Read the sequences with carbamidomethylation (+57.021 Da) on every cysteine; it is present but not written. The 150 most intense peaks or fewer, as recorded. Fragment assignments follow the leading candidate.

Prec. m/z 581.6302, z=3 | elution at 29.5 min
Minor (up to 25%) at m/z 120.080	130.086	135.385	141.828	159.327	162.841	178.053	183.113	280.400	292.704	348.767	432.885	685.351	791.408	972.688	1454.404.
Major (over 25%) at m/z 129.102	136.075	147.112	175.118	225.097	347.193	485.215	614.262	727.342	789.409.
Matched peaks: y1 at 147.112; y3 at 347.193; y8 at 789.409; b2 at 225.097; b4 at 485.215; b5 at 614.262; b6 at 727.342; y1-H2O at 129.102; y1-NH3 at 130.086
Peptide: SHLM(+15.99)EIQVNGGTIAEK, probability 0.90
Modified residues: oxidation on M4
Explained intensity: 49%
Bonds covered: 7 of 15
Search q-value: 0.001
Neutral mass: 1741.869 Da
Stretches of unproven order: S1-H2, L3-M4, Q7-V8, N9-I13, A14-E15

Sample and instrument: The sample was obtained from Xenopus laevis. Digestion was done with trypsin. Acquisition instrument: Q Exactive.